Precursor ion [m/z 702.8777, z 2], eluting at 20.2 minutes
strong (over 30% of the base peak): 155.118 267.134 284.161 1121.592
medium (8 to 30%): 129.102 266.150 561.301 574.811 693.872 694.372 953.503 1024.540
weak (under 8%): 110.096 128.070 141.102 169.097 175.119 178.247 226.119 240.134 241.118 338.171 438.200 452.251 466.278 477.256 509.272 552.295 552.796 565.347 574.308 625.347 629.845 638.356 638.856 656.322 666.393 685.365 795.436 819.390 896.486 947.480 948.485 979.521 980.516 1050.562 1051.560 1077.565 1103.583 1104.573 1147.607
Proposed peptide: [Delta:H(2)C(2)]-EKPAGTETVYKR
Confidence in the match: 0.85
Lower-ranked matches: none found
Mods: an acetaldehyde adduct on the N-terminus; Backbone bonds with an ion: 10 of 11; Observed mass: 1403.741 Da
Explained peaks: a1 (128.070) | internal-PA-28 (141.102) | internal-PA (169.097) | y1 (175.119) | internal-PAG (226.119) | b2-18 (266.150) | b2-17 (267.134) | b2 (284.161) | b4 (452.251) | y3 (466.278) | y8^2 (477.256) | b5 (509.272) | y10-18^2 (552.295) | y10-18^2+i (552.796) | y10^2 (561.301) | y4 (565.347) | y11^2 (625.347) | y5 (666.393) | parent-18^2 (693.872) | parent-18^2+i (694.372) | y6 (795.436) | y7 (896.486) | y8 (953.503) | y9 (1024.540) | y10-18 (1103.583) | y10-17 (1104.573) | y10 (1121.592)

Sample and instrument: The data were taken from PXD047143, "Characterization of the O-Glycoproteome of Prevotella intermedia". This sample is of Prevotella intermedia ATCC 25611 = DSM 20706 origin. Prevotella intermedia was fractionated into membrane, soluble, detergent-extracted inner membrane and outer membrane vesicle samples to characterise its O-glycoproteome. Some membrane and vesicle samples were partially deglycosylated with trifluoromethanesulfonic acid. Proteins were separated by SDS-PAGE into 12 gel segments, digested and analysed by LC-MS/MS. Proteolytic enzyme: trypsin. What were the spectra measured on? Orbitrap Fusion Lumos.